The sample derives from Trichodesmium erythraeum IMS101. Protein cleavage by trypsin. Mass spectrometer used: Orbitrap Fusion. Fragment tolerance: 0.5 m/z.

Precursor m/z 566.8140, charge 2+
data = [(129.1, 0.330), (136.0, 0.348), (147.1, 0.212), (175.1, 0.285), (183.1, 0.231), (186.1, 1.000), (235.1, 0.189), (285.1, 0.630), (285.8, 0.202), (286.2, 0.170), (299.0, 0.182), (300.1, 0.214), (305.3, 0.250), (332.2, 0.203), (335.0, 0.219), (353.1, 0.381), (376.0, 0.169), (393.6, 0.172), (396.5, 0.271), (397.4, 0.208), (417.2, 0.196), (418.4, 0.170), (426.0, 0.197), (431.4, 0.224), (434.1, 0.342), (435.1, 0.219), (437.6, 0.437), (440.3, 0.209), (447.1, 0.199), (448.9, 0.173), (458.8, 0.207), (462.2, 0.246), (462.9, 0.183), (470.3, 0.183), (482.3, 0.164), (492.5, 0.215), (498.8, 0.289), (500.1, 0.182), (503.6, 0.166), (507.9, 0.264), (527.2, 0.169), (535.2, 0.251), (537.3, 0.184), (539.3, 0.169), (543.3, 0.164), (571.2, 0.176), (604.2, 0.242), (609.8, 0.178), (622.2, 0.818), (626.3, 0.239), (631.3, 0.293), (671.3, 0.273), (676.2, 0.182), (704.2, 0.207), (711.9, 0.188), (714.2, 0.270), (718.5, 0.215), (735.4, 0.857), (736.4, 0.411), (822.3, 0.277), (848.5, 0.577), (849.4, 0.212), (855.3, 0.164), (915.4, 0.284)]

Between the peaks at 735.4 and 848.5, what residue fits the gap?
Subtraction gives 113.1, which matches the residue mass of leucine or isoleucine (L/I) (113.1).

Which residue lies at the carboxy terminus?
Lysine, symbol K.

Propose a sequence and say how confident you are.
ANVILSTETGK
Confidence: near certain

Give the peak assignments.
129.1 is y1-H2O; 147.1 is y1; 186.1 is b2; 285.1 is b3; 305.3 is y3; 417.2 is y4-NH3; 434.1 is y4; 535.2 is y5; 622.2 is y6; 735.4 is y7; 736.4 is y7 isotope; 848.5 is y8; 849.4 is y8 isotope

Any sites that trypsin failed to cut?
None present.